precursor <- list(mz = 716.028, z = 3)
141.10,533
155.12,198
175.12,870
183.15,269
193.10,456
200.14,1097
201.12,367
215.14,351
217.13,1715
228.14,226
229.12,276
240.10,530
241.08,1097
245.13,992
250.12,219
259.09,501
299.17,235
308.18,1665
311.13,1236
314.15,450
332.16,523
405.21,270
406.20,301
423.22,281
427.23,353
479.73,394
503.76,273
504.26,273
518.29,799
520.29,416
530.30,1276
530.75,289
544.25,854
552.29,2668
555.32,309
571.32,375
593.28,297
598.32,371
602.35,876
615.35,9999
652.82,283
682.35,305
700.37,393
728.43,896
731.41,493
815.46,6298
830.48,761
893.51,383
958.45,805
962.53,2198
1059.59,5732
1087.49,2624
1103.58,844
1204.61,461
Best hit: (+57.02)-KKGEAEEEEPFSLPLTER
Match confidence: 0.65
Alternative assignments: none in contention
Neutral mass: 2145.062 Da
Peak annotations: 175.12 is y1, 201.12 is internal SL, 215.14 is internal LT, 217.13 is internal PF-CO, 241.08 is internal EE-H2O, 245.13 is internal PF, 259.09 is internal EE, 299.17 is y5-H2O(2+), 308.18 is y5(2+), 314.15 is internal PFS-H2O, 332.16 is internal PFS, 405.21 is y3, 406.20 is b7-H2O(2+), 479.73 is b8(2+), 518.29 is y4, 530.30 is y9(2+), 544.25 is b9(2+), 571.32 is b5, 598.32 is y5-NH3, 615.35 is y5, 682.35 is b6-H2O, 700.37 is b6, 728.43 is y6, 815.46 is y7, 958.45 is b8, 962.53 is y8, 1059.59 is y9, 1087.49 is b9

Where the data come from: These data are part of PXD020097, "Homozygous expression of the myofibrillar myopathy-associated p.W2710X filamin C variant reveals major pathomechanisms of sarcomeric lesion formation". Origin (species): Mus musculus. Sample details: material: soleus muscle fiber sarcoplasm, laser-microdissected; extract: tryptic digest. Digestion was done with trypsin. Data acquired on Q Exactive.